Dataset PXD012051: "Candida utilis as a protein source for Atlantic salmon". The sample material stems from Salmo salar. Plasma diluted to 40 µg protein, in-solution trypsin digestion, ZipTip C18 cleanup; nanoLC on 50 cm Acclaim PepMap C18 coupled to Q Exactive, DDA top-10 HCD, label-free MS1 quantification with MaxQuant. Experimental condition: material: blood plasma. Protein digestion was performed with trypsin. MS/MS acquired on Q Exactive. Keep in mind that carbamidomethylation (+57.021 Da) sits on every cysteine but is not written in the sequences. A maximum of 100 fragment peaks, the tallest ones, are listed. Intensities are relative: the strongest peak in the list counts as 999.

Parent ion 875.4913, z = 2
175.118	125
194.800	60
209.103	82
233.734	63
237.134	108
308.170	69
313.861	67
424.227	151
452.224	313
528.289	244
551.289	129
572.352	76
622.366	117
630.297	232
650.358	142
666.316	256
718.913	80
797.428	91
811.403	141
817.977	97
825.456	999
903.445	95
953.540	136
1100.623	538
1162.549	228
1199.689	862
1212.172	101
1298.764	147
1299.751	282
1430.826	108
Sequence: DKAHVVFKPSLPQQR
How sure: 99%
Modified residues: none; Formula: C79H128N24O21; Mass error: -0.3 ppm; Share of listed intensity explained: 71%; Bond coverage: 8 of 14; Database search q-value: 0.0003; Protein: Inter-alpha-trypsin inhibitor heavy chain H2 (LOC106576198, A0A1S3N022); Species: Salmo salar; Precursor neutral mass: 1748.968 Da
Fragment ions:
175.12: y_1
209.10: internal AH
237.13: internal HV
308.17: internal AHV
424.23: a_4
452.22: b_4
528.29: y_4
551.29: b_5
622.37: a_6
650.36: b_6
797.43: b_7
817.98: y_14^2
825.46: y_7
953.54: y_8
1100.62: y_9
1199.69: y_10
1298.76: y_11